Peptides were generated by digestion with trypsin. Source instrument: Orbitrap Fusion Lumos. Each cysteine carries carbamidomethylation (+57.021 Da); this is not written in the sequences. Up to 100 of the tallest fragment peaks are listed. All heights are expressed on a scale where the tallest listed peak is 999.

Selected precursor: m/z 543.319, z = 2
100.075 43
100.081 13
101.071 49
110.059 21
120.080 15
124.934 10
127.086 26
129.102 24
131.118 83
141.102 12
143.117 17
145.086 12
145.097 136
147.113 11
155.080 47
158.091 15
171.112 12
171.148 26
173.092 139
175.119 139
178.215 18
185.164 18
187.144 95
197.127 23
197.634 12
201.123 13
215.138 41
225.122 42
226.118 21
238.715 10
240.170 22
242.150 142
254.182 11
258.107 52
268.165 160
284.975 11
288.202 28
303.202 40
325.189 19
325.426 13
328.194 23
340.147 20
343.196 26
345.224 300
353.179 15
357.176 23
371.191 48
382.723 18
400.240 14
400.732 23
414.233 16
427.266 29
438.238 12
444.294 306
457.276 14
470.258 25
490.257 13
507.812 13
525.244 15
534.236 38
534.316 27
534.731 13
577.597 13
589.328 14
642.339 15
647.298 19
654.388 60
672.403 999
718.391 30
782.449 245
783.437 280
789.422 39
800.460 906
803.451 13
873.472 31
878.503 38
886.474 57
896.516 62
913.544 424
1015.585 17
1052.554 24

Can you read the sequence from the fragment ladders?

In neutral form, the 2+ precursor at m/z 543.319 has a mass of 1084.623 Da.

Start at 19.018 (water plus a proton) and follow the y series from the C-terminus:
y1 175.119: +156.101 = R
y2 288.202: +113.083 = L/I
y3 345.224: +57.022 = G
y4 444.294: +99.070 = V
y6 672.403: +228.109 = a gap (could be D + L/I, or E + V, or M + P, in either order)
y7 800.460: +128.057 = Q
y8 913.544: +113.084 = L/I
Step from the last y ion to MH+: 172.09 = a gap (could be A + T, in either order)

The b ladder begins at 1.007 (a proton) and is read from the N-terminus:
b2 173.092: +172.085 = a gap (could be A + T, in either order)
b4 414.233: +241.141 = a gap (could be L/I + Q, in either order)
b6 642.339: +228.106 = a gap (could be D + L/I, or E + V, or M + P, in either order)

These singly charged ions give only part of the sequence: [172.085 Da]LQ[228.106 Da]VGLR. Each L may be isoleucine.

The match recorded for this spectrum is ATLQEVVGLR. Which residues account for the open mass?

172.085: AT, 172.085 by calculation
228.106: EV, 228.111 by calculation
Total: 1084.624 Da calculated, 1084.623 Da from the precursor.

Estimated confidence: very high, 99%
Interpreted peaks:
y6	672.403
y7	800.460
y8	913.544
y4	444.294
y3	345.224
y7-NH3	783.437
y7-H2O	782.449
b3-H2O	268.165
int. LQ	242.150
y1	175.119
b2	173.092
a2	145.097
int. TL-CO	187.144
y8-NH3	896.516
y6-H2O	654.388
int. QE	258.107
immonium Q	101.071
int. LQE	371.191
b2-H2O	155.080
int. TL	215.138
y4-NH3	427.266
y2	288.202
precursor-H2O++	534.316
int. TLQ	343.196
int. LQEV	470.258
y7++	400.732
y3-NH3	328.194
int. QEV	357.176
int. TL-H2O	197.127
int. GL-CO	143.117
b4	414.233
int. LQE-H2O	353.179
y1-NH3	158.091
b6	642.339
y8++	457.276
int. GL	171.112